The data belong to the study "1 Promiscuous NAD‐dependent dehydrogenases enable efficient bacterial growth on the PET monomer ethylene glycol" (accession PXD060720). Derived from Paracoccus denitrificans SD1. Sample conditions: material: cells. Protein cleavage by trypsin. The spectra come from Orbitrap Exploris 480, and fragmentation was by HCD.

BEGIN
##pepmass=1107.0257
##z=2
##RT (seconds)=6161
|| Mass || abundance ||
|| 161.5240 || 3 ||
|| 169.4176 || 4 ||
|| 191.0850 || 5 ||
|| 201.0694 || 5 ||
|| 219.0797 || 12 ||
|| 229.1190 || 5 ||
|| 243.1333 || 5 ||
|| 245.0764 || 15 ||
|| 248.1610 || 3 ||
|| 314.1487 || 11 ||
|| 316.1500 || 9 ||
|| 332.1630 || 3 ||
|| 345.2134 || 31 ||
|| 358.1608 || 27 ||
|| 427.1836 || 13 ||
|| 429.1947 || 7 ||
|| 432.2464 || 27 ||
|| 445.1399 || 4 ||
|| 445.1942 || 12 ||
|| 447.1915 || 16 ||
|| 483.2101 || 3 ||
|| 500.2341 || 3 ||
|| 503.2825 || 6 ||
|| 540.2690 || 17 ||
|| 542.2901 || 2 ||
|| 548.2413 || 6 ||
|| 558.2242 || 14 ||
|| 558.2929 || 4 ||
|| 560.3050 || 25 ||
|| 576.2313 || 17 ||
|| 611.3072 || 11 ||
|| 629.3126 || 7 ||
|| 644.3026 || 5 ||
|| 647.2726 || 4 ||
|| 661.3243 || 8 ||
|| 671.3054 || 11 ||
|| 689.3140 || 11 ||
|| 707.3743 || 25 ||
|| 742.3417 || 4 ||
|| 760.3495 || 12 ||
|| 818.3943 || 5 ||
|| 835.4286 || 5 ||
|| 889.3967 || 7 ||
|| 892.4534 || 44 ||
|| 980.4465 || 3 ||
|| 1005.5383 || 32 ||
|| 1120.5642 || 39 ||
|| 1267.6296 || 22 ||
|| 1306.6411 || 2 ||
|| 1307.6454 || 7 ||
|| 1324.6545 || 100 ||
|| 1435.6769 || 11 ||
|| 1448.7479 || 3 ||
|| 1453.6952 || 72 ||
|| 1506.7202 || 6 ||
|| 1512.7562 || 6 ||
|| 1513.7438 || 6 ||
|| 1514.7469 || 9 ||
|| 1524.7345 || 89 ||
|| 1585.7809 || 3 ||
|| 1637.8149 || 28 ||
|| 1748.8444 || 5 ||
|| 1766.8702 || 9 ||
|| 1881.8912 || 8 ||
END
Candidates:
1) MSLDELAEGFDLGQFGASPTK | 0.99
Chemical formula: C97H149N23O34S
Share of listed intensity explained: 85%
Backbone bonds with an ion: 18 of 20
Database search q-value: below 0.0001
Annotated peaks: y2 248.16, y3 345.21, y4 432.25, y5 503.28, y6 560.31, y7 707.37, y8 835.43, y9 892.45, y10 1005.54, y11 1120.56, y12 1267.63, y13 1324.65, y14 1453.70, y15 1524.73, y16 1637.81, y17 1766.87, y18 1881.89, b2 219.08, b3 332.16, b4 447.19, b5 576.23, b6 689.31, b7 760.35, b8 889.40, y6-H2O 542.29, y13-H2O 1306.64, y14-H2O 1435.68, y15-H2O 1506.72, y17-H2O 1748.84, b2-H2O 201.07, b5-H2O 558.22, b6-H2O 671.31, b7-H2O 742.34, a2 191.09, a5 548.24, a6 661.32, internal LD 229.12, internal EL 243.13, internal DE 245.08, internal SLD 316.15, internal LDE 358.16, internal SLDE 445.19